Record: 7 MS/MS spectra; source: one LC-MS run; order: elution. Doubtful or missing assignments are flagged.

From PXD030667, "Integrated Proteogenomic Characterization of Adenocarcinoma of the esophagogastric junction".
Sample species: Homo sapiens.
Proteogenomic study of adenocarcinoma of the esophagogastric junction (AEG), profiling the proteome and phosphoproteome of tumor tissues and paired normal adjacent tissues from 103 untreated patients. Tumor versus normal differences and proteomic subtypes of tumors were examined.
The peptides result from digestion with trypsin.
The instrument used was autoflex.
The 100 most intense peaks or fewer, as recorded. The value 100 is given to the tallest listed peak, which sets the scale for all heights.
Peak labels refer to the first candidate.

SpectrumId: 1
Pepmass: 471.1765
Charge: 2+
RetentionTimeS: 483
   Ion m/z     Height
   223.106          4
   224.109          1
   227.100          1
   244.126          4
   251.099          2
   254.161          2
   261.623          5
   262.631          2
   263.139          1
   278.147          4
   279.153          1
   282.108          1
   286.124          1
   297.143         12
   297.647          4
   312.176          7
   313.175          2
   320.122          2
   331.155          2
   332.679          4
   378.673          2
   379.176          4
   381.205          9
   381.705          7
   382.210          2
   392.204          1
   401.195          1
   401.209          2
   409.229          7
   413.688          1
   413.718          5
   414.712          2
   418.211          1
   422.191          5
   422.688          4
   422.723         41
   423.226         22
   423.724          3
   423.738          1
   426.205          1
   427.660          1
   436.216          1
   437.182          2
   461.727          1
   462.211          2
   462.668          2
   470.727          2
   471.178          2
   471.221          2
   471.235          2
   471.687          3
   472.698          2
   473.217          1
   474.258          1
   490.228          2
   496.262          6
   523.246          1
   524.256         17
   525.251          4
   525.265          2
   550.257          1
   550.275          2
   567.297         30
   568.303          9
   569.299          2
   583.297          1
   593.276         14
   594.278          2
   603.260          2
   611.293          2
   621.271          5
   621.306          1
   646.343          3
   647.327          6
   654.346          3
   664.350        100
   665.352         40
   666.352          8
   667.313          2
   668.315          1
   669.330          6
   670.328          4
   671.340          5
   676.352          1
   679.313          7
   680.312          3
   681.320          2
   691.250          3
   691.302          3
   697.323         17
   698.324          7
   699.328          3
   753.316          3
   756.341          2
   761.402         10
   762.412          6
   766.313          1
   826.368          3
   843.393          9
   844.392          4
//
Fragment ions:
ion	m/z
y2+	312.176
y4+	524.256
y4++	262.631
y5+	691.250
y6++	427.660
b2+	251.099
y5-H3PO4+	593.276
y5-H3PO4++	297.143
y6-H3PO4+	756.341
y6-H3PO4++	378.673
b3-H3PO4+	320.122
a2+	223.106
precursor-H3PO4++	422.191
precursor++	471.178
a2+ isotope	224.109
y5-H3PO4++ isotope	297.647
y5-H3PO4+ isotope	594.278
Ranking:
#1 SYS(+79.97)PDHR - 95%
Modifications: phosphorylation on S3; Calculated mass: 940.3440 Da; Error: -5.9 ppm; Intensity explained: 14%; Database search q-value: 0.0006; Order not shown by the fragments: P4-D5, H6-R7

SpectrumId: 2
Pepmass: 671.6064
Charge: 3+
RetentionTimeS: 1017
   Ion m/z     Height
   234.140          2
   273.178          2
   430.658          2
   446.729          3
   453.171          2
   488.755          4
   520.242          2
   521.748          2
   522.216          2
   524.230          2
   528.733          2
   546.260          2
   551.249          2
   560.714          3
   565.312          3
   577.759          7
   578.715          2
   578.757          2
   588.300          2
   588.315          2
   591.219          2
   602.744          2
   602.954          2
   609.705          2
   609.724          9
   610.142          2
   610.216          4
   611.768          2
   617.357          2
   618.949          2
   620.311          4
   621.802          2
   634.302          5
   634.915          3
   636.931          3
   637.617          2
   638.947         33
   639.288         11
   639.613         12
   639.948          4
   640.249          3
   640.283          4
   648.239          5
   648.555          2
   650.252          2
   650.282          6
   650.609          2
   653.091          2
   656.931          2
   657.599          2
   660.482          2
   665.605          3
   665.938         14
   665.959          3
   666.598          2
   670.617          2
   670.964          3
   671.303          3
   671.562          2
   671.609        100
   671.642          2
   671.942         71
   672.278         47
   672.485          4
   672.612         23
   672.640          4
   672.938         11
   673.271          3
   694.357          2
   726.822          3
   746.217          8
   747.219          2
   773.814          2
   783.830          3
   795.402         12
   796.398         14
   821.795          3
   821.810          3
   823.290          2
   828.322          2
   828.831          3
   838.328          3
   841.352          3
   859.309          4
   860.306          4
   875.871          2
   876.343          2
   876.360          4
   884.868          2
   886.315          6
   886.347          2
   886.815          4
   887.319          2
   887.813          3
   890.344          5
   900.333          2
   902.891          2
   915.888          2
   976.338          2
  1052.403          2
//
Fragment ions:
ion	m/z
y6+	746.217
y7+	859.309
y10++	609.724
y14++	821.795
y15++	886.315
y15+++	591.219
b5+	565.312
b6+	694.357
b7+	795.402
b8++	446.729
b9++	520.242
b10++	577.759
b11++	634.302
b15++	890.344
y6-H3PO4+	648.239
y8-H3PO4+	876.360
b14-H3PO4++	783.830
b15-H3PO4++	841.352
b16-H3PO4++	884.868
precursor-H3PO4+++	638.947
precursor-CH4SO+++	650.282
precursor-H2O+++	665.605
precursor-NH3+++	665.938
precursor+++	671.609
internal-EGHE	453.171
precursor+++ isotope	671.942
precursor+++ 2nd isotope	672.278
precursor+++ 3rd isotope	672.612
y6+ isotope	747.219
y7+ isotope	860.306
y15++ isotope	886.815
y15++ 2nd isotope	887.319
Ranking:
#1 LKEGHETPM(+15.99)DIDS(+79.97)DDSK - 95%
Modifications: oxidation on M9 and phosphorylation on S13; Calculated mass: 2011.8082 Da; Error: -5.4 ppm; Intensity explained: 66%; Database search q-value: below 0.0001; Order not shown by the fragments: L1-K2, G4-H5, D12-D15, S16-K17

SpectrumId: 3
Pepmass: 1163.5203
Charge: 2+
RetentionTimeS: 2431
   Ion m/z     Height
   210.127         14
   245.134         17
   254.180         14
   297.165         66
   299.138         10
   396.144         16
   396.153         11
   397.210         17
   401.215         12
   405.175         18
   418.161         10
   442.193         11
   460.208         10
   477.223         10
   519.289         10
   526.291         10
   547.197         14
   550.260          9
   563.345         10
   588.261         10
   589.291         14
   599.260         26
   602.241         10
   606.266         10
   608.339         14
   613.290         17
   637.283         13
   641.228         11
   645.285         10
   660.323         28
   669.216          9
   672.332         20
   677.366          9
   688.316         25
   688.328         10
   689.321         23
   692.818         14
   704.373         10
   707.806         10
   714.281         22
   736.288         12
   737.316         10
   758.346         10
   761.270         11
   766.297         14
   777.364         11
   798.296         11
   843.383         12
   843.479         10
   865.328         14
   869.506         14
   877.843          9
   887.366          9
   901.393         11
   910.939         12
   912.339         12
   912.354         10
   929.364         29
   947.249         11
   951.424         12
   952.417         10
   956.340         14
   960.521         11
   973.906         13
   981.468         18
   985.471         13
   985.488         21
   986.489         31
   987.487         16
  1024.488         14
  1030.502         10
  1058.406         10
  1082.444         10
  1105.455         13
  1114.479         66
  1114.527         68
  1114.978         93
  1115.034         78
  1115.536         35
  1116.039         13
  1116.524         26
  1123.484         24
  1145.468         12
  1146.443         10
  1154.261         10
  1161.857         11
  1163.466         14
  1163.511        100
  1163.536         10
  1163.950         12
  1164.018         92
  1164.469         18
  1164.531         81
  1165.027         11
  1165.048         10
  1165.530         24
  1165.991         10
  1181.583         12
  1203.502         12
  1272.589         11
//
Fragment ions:
ion	m/z
y4+	477.223
y5+	606.266
y6+	766.297
y7+	929.364
y8+	1058.406
b6+	688.316
b9+	985.488
b11+	1181.583
y4-NH3+	460.208
y5-H2O+	588.261
y7-NH3+	912.339
b3-H3PO4+	297.165
b7-H3PO4+	677.366
a6+	660.323
precursor-H3PO4++	1114.527
b6+ isotope	689.321
precursor-H3PO4++ isotope	1115.034
precursor-H3PO4++ 2nd isotope	1115.536
precursor-H3PO4++ 3rd isotope	1116.039
Ranking:
#1 RAS(+79.97)PPVSPIPVSEYC(+57.02)ESENK - 75%
#2 RASPPVS(+79.97)PIPVSEYC(+57.02)ESENK - 15%
The peaks do not settle the modification site.

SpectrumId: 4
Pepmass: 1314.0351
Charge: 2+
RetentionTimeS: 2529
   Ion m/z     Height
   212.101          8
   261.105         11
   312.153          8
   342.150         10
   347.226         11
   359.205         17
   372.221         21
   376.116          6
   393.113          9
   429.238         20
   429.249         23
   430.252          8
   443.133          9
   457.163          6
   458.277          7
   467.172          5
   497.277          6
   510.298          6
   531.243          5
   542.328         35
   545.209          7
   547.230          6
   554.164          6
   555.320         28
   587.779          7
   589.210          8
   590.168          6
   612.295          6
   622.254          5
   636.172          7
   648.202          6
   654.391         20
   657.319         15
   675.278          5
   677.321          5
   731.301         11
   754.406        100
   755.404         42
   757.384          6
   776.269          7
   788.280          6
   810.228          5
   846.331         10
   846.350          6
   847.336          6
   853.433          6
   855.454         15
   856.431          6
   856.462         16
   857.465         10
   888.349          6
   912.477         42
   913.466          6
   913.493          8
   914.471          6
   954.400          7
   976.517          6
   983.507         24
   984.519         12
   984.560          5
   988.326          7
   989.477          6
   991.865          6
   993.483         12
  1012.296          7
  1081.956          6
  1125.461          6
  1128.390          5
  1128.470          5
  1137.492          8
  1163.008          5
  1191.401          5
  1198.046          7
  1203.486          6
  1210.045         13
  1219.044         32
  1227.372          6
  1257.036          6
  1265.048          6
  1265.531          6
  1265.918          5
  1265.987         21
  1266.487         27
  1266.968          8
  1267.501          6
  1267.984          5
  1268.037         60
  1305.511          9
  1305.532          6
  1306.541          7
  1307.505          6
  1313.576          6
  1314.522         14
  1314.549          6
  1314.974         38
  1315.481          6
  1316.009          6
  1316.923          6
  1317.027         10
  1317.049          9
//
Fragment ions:
ion	m/z
y3+	372.221
y4+	429.249
y5+	542.328
y7+	754.406
y8+	855.454
y9+	912.477
y10+	983.507
b6+	731.301
b7+	846.331
b8-H2O+	988.326
precursor-NH3++	1305.511
y4+ isotope	430.252
y7+ isotope	755.404
b7+ isotope	847.336
y8+ isotope	856.462
y8+ 2nd isotope	857.465
y10+ isotope	984.519
Ranking:
#1 WATDQEDC(+57.02)S(+79.97)DQDLAGTPDLGPQK - 85%
Modifications: carbamidomethylation on C8 and phosphorylation on S9; Calculated mass: 2626.0531 Da; Error: +1.0 ppm; Intensity explained: 33%; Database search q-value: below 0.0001; Order not shown by the fragments: W1-E6, C8-L13, P17-D18, P21-K23

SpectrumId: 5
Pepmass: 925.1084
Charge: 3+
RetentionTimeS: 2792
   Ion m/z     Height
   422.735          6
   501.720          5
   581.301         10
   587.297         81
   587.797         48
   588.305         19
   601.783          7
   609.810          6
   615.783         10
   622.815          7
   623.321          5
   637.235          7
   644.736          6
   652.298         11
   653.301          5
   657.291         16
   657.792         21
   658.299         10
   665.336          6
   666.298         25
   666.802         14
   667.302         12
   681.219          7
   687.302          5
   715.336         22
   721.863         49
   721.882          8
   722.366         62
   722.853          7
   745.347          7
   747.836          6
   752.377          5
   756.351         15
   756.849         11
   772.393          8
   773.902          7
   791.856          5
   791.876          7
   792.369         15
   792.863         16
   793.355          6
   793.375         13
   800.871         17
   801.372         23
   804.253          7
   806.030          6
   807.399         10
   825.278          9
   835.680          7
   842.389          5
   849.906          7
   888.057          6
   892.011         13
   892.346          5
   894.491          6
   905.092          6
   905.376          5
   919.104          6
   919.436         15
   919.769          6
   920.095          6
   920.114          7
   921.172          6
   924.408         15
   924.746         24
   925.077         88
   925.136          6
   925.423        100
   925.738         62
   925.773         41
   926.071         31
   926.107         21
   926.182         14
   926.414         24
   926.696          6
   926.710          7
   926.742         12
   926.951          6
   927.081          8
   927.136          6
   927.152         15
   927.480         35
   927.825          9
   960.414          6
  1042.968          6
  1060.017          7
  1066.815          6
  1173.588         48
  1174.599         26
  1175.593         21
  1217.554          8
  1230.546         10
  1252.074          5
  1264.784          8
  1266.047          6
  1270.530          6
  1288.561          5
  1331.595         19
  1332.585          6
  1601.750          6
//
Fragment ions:
ion	m/z
y10+	1173.588
y10++	587.297
y11++	622.815
y13++	721.863
y14++	772.393
b9+	960.414
b12+	1230.546
b12++	615.783
b13+	1331.595
b13++	666.298
b16++	800.871
b13-H2O++	657.291
b13-NH3++	657.792
b15-H2O++	756.351
b16-H2O++	791.856
precursor-H2O+++	919.104
precursor-NH3+++	919.436
y10++ isotope	587.797
y10++ 2nd isotope	588.305
y11++ isotope	623.321
b13-NH3++ isotope	658.299
b13++ isotope	666.802
b13++ 2nd isotope	667.302
y13++ isotope	722.366
b15-H2O++ isotope	756.849
b16++ isotope	801.372
precursor-NH3+++ isotope	919.769
y10+ isotope	1174.599
y10+ 2nd isotope	1175.593
Ranking:
#1 SPLLS(+79.97)ASHSGNVTPTAPPYLQESSPR - 35%
#2 S(+79.97)PLLSASHSGNVTPTAPPYLQESSPR - 30%
#3 SPLLSAS(+79.97)HSGNVTPTAPPYLQESSPR - 20%
#4 SPLLSASHS(+79.97)GNVTPTAPPYLQESSPR - 5%
The peaks do not settle the modification site.

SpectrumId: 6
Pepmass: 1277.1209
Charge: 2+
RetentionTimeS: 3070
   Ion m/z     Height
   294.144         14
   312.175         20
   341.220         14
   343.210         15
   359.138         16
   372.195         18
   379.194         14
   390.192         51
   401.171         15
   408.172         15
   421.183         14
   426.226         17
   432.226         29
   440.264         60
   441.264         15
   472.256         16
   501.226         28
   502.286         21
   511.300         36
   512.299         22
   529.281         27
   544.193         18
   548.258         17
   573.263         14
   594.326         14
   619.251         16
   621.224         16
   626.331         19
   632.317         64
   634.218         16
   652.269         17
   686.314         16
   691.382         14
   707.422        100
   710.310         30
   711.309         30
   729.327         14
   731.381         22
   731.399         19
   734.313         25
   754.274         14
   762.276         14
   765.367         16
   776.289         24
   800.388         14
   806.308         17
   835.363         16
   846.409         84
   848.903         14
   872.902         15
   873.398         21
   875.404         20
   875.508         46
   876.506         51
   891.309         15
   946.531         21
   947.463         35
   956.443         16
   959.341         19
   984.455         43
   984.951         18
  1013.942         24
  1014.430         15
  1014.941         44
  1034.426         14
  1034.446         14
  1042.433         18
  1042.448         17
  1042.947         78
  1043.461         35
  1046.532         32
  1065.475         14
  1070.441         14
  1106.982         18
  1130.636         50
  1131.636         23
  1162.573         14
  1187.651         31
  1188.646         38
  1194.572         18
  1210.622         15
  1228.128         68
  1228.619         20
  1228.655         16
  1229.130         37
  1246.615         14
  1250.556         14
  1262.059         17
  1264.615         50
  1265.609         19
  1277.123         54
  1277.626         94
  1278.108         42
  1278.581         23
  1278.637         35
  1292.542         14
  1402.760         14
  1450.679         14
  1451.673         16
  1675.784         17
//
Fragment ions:
ion	m/z
y3+	343.210
y4+	440.264
y5+	511.300
y7+	707.422
y9+	875.508
y12+	1130.636
y13+	1187.651
y13++	594.326
b4-H3PO4+	432.226
b6-H3PO4+	710.310
precursor-H3PO4++	1228.128
precursor++	1277.123
y4+ isotope	441.264
y5+ isotope	512.299
y9+ isotope	876.506
y12+ isotope	1131.636
y13+ isotope	1188.646
precursor++ isotope	1277.626
Ranking:
#1 S(+79.97)KSFDYGSLSLTGPSAPAPVAPPAR - 75%
#2 SKS(+79.97)FDYGSLSLTGPSAPAPVAPPAR - 5%
The peaks do not settle the modification site.

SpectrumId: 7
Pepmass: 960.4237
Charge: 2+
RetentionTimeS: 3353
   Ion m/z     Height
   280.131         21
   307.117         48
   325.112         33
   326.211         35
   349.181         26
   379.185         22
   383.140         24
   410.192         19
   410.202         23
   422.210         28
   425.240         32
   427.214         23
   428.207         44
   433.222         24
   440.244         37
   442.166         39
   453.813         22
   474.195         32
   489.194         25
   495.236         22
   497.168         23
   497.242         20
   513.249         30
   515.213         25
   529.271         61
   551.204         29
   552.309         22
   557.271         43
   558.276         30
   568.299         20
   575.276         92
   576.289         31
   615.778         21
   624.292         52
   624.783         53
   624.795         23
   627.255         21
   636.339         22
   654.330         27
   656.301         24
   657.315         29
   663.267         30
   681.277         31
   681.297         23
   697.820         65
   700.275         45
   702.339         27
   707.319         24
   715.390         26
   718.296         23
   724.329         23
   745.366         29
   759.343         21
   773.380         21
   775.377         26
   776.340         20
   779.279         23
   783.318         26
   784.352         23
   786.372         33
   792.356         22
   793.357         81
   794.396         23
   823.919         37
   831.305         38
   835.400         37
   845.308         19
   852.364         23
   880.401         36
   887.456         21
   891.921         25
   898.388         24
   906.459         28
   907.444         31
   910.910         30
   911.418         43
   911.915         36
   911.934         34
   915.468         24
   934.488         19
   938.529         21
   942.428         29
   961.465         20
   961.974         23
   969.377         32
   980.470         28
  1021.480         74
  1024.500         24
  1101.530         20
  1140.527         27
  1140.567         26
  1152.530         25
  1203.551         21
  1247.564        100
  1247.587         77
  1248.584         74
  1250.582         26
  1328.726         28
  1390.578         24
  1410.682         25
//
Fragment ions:
ion	m/z
y3+	349.181
y7+	793.357
y8+	906.459
y9+	1021.480
y11+	1247.564
y11++	624.292
y12++	697.820
y6-NH3+	663.267
y7-NH3+	776.340
y11-NH3++	615.778
b5-H3PO4+	428.207
b6-H3PO4+	575.276
precursor-H3PO4++	911.418
internal-FPED	489.194
y11++ isotope	624.795
precursor-H3PO4++ isotope	911.915
Ranking:
#1 LS(+79.97)TGSFPEDLLESDSSR - 60%
#2 LST(+79.97)GSFPEDLLESDSSR - 15%
#3 LSTGS(+79.97)FPEDLLESDSSR - 15%
The peaks do not settle the modification site.